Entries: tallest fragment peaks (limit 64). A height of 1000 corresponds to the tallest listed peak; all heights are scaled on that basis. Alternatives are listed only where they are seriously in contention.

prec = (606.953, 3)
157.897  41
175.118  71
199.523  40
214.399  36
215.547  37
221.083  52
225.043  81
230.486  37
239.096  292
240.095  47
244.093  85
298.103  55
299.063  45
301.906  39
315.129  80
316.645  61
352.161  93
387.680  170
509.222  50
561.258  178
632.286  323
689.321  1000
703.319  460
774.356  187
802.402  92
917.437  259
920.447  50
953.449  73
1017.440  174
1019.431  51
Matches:
- RM[Oxidation]QEAAAQDLGAEQER (almost certain, 99%)
PTMs: oxidation on M2
Molecular formula: C71H119N25O29S
Calculated monoisotopic mass: 1817.8326 Da
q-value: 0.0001
Order not fixed by the main ion series: R1-A5, G11-A12, E13-E15
Marked peaks:
689.321	y6
703.319	b6
632.286	b5
917.437	y8
774.356	b7
561.258	y4
1017.440	b9
387.680	b7^2
352.161	b6^2
802.402	y7
244.093	int(QD)
315.129	int(AQD)
175.118	y1
316.645	b5^2
509.222	b9^2

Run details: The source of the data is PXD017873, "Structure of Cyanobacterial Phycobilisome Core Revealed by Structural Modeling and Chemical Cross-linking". The biological material was derived from Synechocystis sp. PCC 6803 substr. GT-S. Conditions of this sample: treatment: BS3 chemical cross-linking. Enzymatic digestion was performed using trypsin. MS used: Q Exactive HF.